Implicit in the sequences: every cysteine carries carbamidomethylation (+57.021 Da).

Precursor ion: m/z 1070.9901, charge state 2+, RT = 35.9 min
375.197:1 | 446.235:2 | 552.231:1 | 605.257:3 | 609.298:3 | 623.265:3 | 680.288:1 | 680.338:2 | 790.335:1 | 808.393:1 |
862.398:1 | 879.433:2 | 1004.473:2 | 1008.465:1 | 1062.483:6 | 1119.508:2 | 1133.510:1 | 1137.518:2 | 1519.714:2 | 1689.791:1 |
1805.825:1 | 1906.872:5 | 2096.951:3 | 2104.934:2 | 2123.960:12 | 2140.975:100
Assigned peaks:
375.197  y3
446.235  y4
552.231  b5
605.257  b6-H2O
609.298  y5
623.265  b6
680.288  b7
680.338  y6
790.335  b8-H2O
808.393  y7
862.398  y8-NH3
879.433  y8
1004.473  b10
1008.465  y9
1062.483  precursor-NH3++
1119.508  y10-H2O
1133.510  b11
1137.518  y10
1805.825  y17
1906.872  y18
2140.975  precursor
Peptide candidates: {"AYTDTAGQT[Dehydrated]LEEAQAYAAER": 0.80}
Observed mass: 2139.966 Da

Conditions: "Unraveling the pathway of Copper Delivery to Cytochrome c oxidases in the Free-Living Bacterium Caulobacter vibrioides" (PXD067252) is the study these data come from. Material from Caulobacter vibrioides NA1000 was analysed. Sample details: strain: NA1000; material: whole cells. Digestion protease: trypsin. The peptides were measured on timsTOF Pro.